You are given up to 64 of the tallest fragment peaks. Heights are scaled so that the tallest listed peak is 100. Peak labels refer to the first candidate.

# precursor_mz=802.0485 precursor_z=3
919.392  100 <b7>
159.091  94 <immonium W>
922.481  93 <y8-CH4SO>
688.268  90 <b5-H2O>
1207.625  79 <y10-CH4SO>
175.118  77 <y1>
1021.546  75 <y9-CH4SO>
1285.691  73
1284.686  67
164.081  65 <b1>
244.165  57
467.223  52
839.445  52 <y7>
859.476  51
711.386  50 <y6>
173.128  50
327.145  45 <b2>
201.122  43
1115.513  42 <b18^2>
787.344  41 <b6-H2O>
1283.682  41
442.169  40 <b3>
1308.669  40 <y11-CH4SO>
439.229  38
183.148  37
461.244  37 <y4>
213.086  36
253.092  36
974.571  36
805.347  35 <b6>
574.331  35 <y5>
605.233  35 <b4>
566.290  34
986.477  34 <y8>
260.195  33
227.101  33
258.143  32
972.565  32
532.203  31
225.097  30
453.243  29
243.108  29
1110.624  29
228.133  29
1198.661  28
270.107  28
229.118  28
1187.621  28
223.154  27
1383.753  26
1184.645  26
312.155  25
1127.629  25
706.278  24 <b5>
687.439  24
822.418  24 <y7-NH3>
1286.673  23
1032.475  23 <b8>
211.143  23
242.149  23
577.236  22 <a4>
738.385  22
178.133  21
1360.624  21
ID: [Delta:H(2)C(2)]-HYDYTVNITWVM[Oxidation]QHLNTAR (confidence 0.90)
Precursor error: -8.0 ppm; Explained intensity: 48%; Cleavages seen: 14 of 18; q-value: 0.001; Protein: Tryptophan 2 3-dioxygenase (Vermilion)-like protein (Fjoh_0731, A5FM08); Position in protein: 244-262; Taxon: Flavobacterium johnsoniae

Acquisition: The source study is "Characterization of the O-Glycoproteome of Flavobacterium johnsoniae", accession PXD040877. Organism: Flavobacterium johnsoniae UW101. The peptides come from proteins digested with trypsin. The peptides were measured on Orbitrap Fusion Lumos.